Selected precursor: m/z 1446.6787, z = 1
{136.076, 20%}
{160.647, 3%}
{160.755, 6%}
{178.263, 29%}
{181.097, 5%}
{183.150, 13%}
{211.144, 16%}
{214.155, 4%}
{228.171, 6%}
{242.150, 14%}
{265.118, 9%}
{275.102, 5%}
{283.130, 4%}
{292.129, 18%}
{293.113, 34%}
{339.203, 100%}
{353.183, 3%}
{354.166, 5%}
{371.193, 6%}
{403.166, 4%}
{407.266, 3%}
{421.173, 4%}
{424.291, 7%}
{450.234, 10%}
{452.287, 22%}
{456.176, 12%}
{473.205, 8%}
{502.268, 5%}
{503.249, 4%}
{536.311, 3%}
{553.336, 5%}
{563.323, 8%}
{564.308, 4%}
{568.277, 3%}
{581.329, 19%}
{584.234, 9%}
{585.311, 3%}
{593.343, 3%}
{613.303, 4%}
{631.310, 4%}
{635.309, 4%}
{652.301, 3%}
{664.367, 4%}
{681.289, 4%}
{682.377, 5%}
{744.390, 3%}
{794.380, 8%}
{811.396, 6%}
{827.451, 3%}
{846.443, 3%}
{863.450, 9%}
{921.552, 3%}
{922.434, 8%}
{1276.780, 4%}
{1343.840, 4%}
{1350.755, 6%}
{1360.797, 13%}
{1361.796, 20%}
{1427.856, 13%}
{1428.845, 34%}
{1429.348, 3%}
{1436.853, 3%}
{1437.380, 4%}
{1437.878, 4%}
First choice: YEYQPLQIETY (very strong)
Formula: C68H95N13O22 | Explained intensity: 20% | Bonds covered: 7 of 10 | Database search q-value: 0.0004 | Species: Homo sapiens | Residues whose order the peaks leave open: Y1-E2, I8-E9, T10-Y11
Peak annotations:
- Imm-Y, 136.08
- a2+, 265.12
- y2+, 283.13
- b2+, 293.11
- b3+, 456.18
- b4+, 584.23
- y5-H2O+, 635.31
- b5+, 681.29
- b6+, 794.38
- y7+, 863.45
- b7+, 922.43

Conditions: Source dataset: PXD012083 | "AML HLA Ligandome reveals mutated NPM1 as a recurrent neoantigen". Sample source (organism): Homo sapiens. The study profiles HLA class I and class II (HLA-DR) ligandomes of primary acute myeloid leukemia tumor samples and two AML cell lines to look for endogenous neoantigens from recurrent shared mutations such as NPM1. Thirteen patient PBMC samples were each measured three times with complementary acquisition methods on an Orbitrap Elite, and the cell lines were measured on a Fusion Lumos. The sample: clinical group: acute myeloid leukemia; extract: HLA-bound peptides (immunoprecipitation). The spectra come from peptides that were not subjected to protease digestion. MS2 fragmentation method: HCD.